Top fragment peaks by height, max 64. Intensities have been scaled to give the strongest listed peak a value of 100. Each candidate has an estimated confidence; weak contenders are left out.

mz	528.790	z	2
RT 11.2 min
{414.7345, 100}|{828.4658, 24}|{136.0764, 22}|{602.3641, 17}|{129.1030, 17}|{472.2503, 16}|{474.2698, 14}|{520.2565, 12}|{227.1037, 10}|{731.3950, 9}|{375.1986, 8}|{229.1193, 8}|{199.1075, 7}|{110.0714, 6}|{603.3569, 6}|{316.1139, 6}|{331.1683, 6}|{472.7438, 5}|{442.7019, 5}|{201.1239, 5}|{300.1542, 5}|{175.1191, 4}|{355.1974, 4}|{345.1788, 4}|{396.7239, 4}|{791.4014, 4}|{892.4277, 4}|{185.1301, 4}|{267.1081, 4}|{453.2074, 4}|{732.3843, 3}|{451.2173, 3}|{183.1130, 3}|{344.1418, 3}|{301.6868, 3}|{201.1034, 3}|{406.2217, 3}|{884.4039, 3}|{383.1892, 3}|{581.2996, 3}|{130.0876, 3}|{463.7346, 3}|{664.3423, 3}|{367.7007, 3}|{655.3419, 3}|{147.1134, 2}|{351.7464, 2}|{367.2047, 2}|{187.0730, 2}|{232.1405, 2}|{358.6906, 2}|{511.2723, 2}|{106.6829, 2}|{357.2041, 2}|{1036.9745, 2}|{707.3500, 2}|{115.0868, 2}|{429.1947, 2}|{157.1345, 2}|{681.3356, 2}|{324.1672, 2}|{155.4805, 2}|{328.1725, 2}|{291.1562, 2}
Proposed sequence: LDPEKVAER (99%)
Calculated mass: 1055.5611 Da
Bond coverage: 7 of 8
Protein match: glutamate synthase (NADPH) (C3Y92_19825, A0A4P6HRP5)
Protein positions: 486-494
Observed mass: 1055.565 Da
Marked peaks: 414.7345 = y7²⁺; 828.4658 = y7; 602.3641 = y5; 472.2503 = y8²⁺; 474.2698 = y4; 227.1037 = internal PE; 731.3950 = y6; 375.1986 = y3; 229.1193 = b2; 199.1075 = internal PE-CO; 201.1239 = a2; 300.1542 = internal VAE; 175.1191 = y1; 355.1974 = internal PEK; 301.6868 = y5²⁺; 406.2217 = y7-NH3²⁺; 463.7346 = y8-NH3²⁺; 357.2041 = y6-H2O²⁺

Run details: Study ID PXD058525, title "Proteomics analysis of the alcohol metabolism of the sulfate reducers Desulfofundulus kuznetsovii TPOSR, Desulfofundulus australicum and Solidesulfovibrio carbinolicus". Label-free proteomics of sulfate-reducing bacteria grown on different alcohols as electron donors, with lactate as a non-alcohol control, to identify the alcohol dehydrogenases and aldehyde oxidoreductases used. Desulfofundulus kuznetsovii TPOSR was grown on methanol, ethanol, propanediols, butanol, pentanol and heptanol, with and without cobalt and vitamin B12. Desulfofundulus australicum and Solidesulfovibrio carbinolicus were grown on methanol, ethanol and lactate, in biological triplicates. Recorded for this sample: material: cells; genotype: wild type; treatment: electron donor: ethanol; dose: 20 mM; medium: sulfate basal medium with cobalt and vitamin B12; time: mid-exponential phase. The proteins were cleaved with trypsin. The peptide ions were fragmented by HCD; the mass spectrometer was Orbitrap Exploris 480.